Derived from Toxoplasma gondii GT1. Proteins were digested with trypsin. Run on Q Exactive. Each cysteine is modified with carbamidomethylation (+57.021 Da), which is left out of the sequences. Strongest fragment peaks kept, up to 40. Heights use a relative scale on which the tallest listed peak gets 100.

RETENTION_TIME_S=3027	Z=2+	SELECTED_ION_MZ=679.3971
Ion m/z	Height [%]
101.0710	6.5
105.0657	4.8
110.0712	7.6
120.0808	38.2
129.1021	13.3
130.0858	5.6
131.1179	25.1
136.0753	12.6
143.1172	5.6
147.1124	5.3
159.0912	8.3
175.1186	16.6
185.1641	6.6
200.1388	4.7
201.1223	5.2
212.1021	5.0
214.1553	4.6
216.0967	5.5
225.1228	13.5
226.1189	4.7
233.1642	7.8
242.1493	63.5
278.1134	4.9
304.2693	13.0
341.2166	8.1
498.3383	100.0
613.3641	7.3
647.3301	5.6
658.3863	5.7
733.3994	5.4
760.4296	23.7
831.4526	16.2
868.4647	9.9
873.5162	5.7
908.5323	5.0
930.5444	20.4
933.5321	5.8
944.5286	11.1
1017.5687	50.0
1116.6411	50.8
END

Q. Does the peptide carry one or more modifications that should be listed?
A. No, nothing to report.

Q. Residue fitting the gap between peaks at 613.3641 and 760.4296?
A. The match is phenylalanine (F): gap 147.0655, residue mass 147.0684.

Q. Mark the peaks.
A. 175.1186: y1 | 498.3383: y4 | 613.3641: y5 | 760.4296: y6 | 873.5162: y7 | 930.5444: y8 | 1017.5687: y9 | 1116.6411: y10 | 242.1493: b2 | 341.2166: b3 | 225.1228: b2-17 | 214.1553: a2 | 101.0710: imm. Q | 120.0808: imm. F

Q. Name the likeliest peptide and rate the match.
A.
1. LQVSGLFDPLLR, 0.99

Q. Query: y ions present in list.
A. y1, y4, y5, y6, y7, y8, y9 and y10.

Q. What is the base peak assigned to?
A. That's y4 at m/z 498.3383, in other words the last 4 residues (PLLR), charge 1+.

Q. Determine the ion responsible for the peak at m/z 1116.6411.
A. Assignment for m/z 1116.6411: y10, i.e. the last 10 residues (VSGLFDPLLR), charge 1+.

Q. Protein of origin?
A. Vps51/Vps67 protein (TGGT1_305560, S7UI61), residues 972 to 983.